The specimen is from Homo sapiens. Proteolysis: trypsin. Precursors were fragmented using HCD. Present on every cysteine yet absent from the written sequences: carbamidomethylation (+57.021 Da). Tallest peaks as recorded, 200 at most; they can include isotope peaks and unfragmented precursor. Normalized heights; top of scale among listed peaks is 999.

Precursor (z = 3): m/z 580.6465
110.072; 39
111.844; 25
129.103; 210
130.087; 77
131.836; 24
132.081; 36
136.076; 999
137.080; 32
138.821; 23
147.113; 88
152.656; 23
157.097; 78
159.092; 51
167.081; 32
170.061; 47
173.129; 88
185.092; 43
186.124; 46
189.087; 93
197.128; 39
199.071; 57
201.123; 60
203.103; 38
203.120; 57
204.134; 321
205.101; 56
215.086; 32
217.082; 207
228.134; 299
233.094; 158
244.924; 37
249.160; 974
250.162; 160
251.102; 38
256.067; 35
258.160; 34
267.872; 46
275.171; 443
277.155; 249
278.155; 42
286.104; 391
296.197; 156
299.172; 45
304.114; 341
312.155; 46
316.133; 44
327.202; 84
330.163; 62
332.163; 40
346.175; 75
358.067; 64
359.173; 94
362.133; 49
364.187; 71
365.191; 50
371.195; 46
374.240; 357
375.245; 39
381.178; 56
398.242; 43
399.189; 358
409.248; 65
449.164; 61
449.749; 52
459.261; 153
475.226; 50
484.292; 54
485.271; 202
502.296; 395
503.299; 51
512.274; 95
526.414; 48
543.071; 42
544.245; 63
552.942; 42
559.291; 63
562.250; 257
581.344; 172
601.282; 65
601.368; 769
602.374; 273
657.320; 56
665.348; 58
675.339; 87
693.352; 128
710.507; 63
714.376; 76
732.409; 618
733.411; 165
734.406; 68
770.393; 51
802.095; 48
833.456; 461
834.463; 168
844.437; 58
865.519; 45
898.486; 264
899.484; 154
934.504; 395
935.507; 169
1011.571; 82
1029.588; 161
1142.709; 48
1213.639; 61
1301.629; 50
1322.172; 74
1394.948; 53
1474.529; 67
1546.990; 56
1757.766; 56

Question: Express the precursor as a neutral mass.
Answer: From (m/z − 1.00728) × 3 we get 1738.918 Da.

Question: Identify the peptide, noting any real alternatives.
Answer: LYSESILTTMVQVAGK
How sure: 99%

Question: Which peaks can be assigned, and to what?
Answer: 129.103 is y_1-H2O; 130.087 is y_1-NH3; 136.076 is imm(Y); 137.080 is imm(Y) 13C; 147.113 is y_1; 173.129 is internal SI-CO; 185.092 is internal TT-H2O; 186.124 is y_2-H2O; 189.087 is internal SE-CO; 199.071 is internal SE-H2O; 201.123 is internal SI; 203.103 is internal TT; 204.134 is y_2; 205.101 is internal TM-CO; 215.086 is internal TM-H2O; 217.082 is internal SE; 228.134 is internal VQ; 233.094 is internal TM; 249.160 is a_2; 250.162 is a_2 13C; 251.102 is internal YS; 275.171 is y_3; 277.155 is b_2; 286.104 is internal SES-H2O; 299.172 is internal QVA; 304.114 is internal SES; 312.155 is internal ESI-H2O; 327.202 is internal VQV; 330.163 is internal ESI; 332.163 is internal TMV; 346.175 is b_3-H2O; 359.173 is internal MVQ; 364.187 is b_3; 374.240 is y_4; 375.245 is y_4 13C; 398.242 is internal VQVA; 485.271 is y_5-NH3; 502.296 is y_5; 503.299 is y_5 13C; 562.250 is b_5-H2O; 601.368 is y_6; 602.374 is y_6 13C; 665.348 is a_6; 675.339 is b_6-H2O; 693.352 is b_6; 732.409 is y_7; 733.411 is y_7 13C; 833.456 is y_8; 834.463 is y_8 13C; 934.504 is y_9; 935.507 is y_9 13C